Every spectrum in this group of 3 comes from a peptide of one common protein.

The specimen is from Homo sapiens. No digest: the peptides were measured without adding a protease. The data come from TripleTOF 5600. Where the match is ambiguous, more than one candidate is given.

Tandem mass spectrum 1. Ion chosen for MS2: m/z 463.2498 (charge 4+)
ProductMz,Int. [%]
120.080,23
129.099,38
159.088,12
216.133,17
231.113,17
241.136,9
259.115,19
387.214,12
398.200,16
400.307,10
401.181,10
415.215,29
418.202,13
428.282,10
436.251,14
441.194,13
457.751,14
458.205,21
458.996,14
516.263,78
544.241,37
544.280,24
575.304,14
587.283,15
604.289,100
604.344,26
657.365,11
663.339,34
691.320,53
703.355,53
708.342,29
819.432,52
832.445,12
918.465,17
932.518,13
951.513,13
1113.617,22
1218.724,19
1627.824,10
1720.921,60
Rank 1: (pyro)-QFREFKLSKVWRDQ
Confidence: 99%
Interpreted peaks:
- y3, 418.20
- y4, 604.29
- y5, 703.36
- y7, 918.47
- y9³⁺, 387.21
- y10³⁺, 436.25
- b2, 259.12
- b3, 415.22
- b4, 544.24
- b5, 691.32
- b6, 819.43
- b7, 932.52
- y3-NH3, 401.18
- y4-NH3, 587.28
- y13-H2O, 1720.92
- b3-NH3, 398.20
- b7-H2O²⁺, 457.75
- a2, 231.11
- a4, 516.26
- a5, 663.34
- parent-NH3⁴⁺, 459.00
- internal-SK, 216.13
- imm(F), 120.08

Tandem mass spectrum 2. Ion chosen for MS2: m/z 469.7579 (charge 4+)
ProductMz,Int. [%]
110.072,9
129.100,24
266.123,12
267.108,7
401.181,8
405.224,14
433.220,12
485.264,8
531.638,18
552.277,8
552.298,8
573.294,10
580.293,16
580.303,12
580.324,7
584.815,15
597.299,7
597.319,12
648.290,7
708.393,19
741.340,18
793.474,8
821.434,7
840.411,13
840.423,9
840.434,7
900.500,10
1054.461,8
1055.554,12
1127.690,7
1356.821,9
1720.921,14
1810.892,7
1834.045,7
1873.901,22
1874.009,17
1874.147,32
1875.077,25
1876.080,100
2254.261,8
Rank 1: FREFKLSKVWRDQH
Confidence: 99%
Interpreted peaks:
- y5, 741.34
- y6, 840.41
- y8, 1055.55
- y9²⁺, 584.82
- b3, 433.22
- b4, 580.29
- b5, 708.39
- b6, 821.43
- b12³⁺, 531.64
- b13, 1720.92
- y2-H2O, 266.12
- y2-NH3, 267.11
- a3, 405.22
- a4, 552.30
- a6, 793.47
- imm(H), 110.07

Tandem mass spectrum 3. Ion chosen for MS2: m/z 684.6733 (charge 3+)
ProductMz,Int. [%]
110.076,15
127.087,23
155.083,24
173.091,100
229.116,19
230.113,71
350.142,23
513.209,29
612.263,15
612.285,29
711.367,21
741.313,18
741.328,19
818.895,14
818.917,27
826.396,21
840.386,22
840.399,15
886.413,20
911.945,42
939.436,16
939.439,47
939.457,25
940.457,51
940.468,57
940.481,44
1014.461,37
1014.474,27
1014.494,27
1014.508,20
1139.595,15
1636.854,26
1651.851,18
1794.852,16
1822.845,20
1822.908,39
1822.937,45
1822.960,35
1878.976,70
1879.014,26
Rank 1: VEPDHYVVVGAQRDAWGPG
Confidence: 99%
Interpreted peaks:
- y2, 173.09
- y3, 230.11
- y8, 886.41
- y10, 1014.47
- b2, 229.12
- b6, 741.31
- b7, 840.39
- b8, 939.46
- b15²⁺, 818.92
- b16, 1822.91
- b16²⁺, 911.95
- b17²⁺, 940.46
- y2-H2O, 155.08
- y7-NH3, 741.33
- y9-H2O, 939.44
- internal-PDH, 350.14
- internal-PDHY, 513.21
- internal-PDHYV, 612.29

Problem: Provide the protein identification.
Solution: Transferrin receptor protein 1 (TFRC, P02786).

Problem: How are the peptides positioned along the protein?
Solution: QFREFKLSKVWRDQ (172-185), FREFKLSKVWRDQH (173-186), VEPDHYVVVGAQRDAWGPG (397-415).

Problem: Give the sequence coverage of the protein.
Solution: Coverage = 34/760 residues = 4%.